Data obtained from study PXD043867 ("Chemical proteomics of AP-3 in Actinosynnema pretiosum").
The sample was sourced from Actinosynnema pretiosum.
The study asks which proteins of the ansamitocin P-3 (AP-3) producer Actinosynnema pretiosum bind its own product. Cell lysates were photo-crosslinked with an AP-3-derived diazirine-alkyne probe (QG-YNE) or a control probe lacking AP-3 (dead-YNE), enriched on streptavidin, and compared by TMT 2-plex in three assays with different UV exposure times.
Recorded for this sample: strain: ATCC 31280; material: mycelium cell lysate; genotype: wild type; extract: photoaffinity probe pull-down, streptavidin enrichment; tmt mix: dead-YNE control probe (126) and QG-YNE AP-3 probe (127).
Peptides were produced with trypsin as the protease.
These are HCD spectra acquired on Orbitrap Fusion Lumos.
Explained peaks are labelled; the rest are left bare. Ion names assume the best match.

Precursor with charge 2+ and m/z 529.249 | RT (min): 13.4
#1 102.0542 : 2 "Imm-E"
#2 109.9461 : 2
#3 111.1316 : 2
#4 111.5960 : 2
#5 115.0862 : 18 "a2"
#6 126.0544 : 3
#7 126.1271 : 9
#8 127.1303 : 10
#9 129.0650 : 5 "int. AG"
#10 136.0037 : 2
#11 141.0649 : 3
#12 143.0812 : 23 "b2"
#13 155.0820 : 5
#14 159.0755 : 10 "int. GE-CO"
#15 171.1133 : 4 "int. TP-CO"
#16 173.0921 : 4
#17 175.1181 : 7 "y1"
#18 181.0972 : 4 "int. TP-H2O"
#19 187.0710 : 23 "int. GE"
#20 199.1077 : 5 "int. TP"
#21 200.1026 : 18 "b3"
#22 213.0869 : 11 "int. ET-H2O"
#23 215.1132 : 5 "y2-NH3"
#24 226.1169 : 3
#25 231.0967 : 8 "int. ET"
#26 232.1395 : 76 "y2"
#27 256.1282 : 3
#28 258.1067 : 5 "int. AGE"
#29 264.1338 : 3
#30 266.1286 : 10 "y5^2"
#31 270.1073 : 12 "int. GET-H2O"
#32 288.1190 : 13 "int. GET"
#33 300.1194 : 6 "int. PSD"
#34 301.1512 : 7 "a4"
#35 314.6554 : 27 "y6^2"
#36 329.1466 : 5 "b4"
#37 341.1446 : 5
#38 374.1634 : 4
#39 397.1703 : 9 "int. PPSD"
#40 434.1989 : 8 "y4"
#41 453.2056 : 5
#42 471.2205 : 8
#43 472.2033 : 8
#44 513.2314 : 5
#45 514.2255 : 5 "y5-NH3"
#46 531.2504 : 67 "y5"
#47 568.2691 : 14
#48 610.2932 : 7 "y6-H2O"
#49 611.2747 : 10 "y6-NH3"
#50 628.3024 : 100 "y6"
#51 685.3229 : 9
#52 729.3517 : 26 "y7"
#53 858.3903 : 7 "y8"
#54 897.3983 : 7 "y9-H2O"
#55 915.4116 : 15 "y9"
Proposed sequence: AAGETPPSDGR [99%]
Monoisotopic mass: 1056.4836 Da | Matched intensity: 84% | Bond coverage: 8 of 10 | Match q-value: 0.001 | Neutral mass: 1056.483 Da